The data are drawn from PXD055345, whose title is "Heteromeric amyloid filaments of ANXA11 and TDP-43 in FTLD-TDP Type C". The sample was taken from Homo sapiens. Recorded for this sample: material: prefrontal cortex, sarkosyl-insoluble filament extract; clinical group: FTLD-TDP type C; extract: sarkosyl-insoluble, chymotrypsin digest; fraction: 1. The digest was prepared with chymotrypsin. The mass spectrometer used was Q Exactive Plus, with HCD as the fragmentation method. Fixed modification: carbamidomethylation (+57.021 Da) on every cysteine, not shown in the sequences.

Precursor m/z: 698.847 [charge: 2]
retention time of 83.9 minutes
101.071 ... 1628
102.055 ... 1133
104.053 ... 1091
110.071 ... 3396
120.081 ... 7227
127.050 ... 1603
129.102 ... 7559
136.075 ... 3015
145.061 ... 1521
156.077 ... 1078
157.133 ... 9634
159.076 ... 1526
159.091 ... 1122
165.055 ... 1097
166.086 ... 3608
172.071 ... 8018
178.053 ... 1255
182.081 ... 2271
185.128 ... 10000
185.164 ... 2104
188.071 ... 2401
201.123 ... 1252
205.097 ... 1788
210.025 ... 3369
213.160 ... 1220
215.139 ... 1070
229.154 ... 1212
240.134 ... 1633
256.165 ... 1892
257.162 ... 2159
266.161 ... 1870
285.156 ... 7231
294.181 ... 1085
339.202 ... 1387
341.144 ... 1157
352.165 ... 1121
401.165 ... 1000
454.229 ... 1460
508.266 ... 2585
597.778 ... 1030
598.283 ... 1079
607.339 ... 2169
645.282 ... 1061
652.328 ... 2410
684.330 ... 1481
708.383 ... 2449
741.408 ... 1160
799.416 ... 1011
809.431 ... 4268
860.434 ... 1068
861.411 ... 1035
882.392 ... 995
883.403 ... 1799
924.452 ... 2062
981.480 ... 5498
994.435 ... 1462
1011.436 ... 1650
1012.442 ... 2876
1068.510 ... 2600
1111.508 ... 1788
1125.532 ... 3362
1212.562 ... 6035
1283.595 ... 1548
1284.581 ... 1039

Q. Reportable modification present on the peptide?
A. No, none to report.

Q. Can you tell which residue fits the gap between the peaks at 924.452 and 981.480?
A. The distance between the peaks is 57.028, which fits the residue mass of glycine (G), 57.021.

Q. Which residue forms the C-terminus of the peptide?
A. It is tryptophan (W).

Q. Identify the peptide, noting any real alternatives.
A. LASGSGDTTVRFW
Probability: 0.99
Competing matches: none found

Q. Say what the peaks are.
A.
120.081,imm F
127.050,int(SG-H2O)
145.061,int(SG)
157.133,a2
159.076,int(AS)
159.091,imm W
185.128,b2
201.123,int(TV)
205.097,y1
352.165,y2
508.266,y3
597.778,y11-H2O^2
598.283,y11-H2O^2 isotope
607.339,y4
708.383,y5
809.431,y6
924.452,y7
981.480,y8
1068.510,y9
1125.532,y10
1212.562,y11
1283.595,y12